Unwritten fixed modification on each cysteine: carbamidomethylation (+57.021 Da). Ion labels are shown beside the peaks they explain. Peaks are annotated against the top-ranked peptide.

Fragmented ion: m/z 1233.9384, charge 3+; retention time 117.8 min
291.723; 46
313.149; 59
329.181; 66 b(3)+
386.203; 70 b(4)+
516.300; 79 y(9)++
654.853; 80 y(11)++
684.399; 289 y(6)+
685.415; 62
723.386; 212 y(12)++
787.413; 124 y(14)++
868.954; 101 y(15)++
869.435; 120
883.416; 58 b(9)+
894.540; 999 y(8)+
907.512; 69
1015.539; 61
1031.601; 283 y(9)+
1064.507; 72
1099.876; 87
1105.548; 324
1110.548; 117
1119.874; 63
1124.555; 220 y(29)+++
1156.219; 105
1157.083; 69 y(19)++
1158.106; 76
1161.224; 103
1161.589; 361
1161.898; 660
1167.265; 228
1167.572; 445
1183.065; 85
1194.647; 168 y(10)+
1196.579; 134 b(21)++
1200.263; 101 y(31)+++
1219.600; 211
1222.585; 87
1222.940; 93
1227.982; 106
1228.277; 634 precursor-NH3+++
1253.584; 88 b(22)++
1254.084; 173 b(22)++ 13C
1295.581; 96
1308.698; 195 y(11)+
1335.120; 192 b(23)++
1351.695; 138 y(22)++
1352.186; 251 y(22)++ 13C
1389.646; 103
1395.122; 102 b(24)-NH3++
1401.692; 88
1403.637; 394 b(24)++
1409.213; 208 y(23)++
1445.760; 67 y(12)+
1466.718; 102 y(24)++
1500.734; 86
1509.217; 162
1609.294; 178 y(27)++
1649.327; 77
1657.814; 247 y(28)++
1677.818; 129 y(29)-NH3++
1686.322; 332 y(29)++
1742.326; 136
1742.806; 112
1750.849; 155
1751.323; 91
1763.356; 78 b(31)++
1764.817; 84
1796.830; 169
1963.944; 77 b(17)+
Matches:
  TVQGPPTSDDIFEREYKYGAHNYHPLPVALER (prob. 0.90)
Mass error: -5.0 ppm; Intensity explained: 57%; Bonds covered: 17 of 31; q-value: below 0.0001; Protein's organism: Homo sapiens; Observed mass: 3698.793 Da; Residues the ladder does not order: V2-Q3, P6-S8, I11-E13, R14-K17, G19-A20, P25-L26, P27-E31

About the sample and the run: Species in the dataset: Homo sapiens and Mus musculus. Proteolysis was carried out with trypsin. MS used: Q Exactive.